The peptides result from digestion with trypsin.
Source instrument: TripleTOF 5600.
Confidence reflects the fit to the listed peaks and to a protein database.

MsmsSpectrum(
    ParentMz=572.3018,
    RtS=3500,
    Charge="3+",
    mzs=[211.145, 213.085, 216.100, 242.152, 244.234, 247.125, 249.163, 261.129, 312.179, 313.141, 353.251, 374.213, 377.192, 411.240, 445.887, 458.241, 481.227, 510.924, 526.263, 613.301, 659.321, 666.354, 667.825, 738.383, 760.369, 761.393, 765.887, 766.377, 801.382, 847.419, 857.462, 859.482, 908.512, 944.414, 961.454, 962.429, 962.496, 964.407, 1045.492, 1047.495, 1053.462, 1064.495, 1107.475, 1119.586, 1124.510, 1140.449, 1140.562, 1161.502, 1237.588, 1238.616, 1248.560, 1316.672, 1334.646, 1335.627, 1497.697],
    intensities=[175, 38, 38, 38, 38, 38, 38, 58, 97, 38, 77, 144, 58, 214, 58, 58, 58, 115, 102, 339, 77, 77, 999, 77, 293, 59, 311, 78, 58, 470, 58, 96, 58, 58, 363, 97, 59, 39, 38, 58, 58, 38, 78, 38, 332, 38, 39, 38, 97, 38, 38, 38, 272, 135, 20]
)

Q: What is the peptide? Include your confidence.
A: IAPVPLYNSFSDVHR
P(correct): 99%
Lower-ranked matches: nothing close

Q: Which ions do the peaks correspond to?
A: 667.825 (y11++), 847.419 (y7), 961.454 (y8), 613.301 (y5), 1124.510 (y9), 765.887 (y13++), 760.369 (y6), 1334.646 (y11), 411.240 (y3), 211.145 (PL internal), 510.924 (y13+++), 312.179 (y2), 1237.588 (y10), 1107.475 (y9-NH3), 659.321 (y11-NH3++), 481.227 (y8++), 944.414 (y8-NH3)